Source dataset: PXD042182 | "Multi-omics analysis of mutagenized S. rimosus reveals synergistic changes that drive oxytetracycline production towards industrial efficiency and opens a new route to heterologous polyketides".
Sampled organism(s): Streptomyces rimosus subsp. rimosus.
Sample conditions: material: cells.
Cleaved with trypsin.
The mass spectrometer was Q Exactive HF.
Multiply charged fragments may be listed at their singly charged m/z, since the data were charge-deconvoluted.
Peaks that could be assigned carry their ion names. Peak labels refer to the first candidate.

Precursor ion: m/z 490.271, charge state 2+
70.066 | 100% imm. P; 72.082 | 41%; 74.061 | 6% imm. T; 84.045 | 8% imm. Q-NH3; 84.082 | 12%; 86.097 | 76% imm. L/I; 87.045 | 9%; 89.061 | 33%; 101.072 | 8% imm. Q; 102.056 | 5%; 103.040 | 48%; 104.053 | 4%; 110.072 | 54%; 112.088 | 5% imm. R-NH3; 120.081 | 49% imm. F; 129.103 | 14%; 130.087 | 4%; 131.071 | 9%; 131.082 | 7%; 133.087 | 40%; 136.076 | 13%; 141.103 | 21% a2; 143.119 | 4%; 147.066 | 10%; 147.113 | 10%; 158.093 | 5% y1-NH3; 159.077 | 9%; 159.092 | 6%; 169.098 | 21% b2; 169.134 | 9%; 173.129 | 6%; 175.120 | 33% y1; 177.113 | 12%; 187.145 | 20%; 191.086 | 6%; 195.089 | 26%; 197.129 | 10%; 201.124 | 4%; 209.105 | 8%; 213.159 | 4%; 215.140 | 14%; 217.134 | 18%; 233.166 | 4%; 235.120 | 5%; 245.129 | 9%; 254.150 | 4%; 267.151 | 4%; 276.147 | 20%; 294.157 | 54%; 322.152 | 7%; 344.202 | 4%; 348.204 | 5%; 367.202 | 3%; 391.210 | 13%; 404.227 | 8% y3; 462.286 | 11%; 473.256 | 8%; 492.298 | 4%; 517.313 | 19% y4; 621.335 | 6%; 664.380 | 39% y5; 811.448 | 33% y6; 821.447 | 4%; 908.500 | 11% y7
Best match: APFFLTQR (0.99)
Modifications: none; Chemical formula: C47H70N12O11; Explained intensity: 41%; Backbone bonds with an ion: 6 of 7; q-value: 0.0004; Source protein: 3-oxoacyl-[acyl-carrier-protein] reductase FabG (fabG5, A0ABY3YVM5); Location: 124-131; Organism: Streptomyces rimosus; Observed mass: 978.527 Da